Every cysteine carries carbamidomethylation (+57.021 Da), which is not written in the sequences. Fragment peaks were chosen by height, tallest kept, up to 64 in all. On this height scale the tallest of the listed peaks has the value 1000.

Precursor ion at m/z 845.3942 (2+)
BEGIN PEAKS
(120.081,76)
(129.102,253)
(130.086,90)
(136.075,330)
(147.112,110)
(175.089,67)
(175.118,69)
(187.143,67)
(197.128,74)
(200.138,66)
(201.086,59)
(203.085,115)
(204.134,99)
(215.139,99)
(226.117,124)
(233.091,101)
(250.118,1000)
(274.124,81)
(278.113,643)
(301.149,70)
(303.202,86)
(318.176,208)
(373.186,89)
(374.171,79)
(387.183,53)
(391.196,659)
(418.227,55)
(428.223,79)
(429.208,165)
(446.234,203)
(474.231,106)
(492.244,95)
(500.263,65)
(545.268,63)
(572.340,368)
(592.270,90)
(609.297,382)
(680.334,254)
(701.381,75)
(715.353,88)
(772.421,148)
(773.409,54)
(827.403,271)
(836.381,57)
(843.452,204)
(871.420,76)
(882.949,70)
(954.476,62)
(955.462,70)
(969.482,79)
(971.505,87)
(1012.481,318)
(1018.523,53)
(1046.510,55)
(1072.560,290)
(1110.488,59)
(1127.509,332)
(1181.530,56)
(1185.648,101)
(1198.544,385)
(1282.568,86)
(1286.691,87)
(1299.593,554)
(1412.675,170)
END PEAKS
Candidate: NYLTADGQFAYQNGK
Match confidence: near certain, 99%
Calculated mass: 1688.7794 Da
Precursor error: -3.3 ppm
Bond coverage: 13 of 14
Protein match: Apolipophorins (100120378, A0A7M7G5E8)
Position in protein: 1434-1448
Taxon: Nasonia vitripennis
Neutral mass: 1688.774 Da
Stretches of unproven order: N1-Y2
Annotation: 120.081: imm. F; 129.102: y1-H2O; 130.086: y1-NH3; 136.075: imm. Y; 147.112: y1; 187.143: int. LT-CO; 197.128: int. LT-H2O; 204.134: y2; 215.139: int. LT; 250.118: a2; 278.113: b2; 301.149: y3-NH3; 318.176: y3; 373.186: b3-H2O; 374.171: b3-NH3; 391.196: b3; 428.223: y4-H2O; 429.208: y4-NH3; 446.234: y4; 474.231: b4-H2O; 492.244: b4; 545.268: b5-H2O; 592.270: y5-NH3; 609.297: y5; 680.334: y6; 827.403: y7; 836.381: p-H2O++; 955.462: y8; 1012.481: y9; 1110.488: y10-NH3; 1127.509: y10; 1198.544: y11; 1282.568: y12-NH3; 1299.593: y12; 1412.675: y13

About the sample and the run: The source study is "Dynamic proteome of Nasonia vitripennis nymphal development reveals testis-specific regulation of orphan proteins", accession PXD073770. Sample from Nasonia vitripennis. The protease here was trypsin. MS used: Q Exactive HF.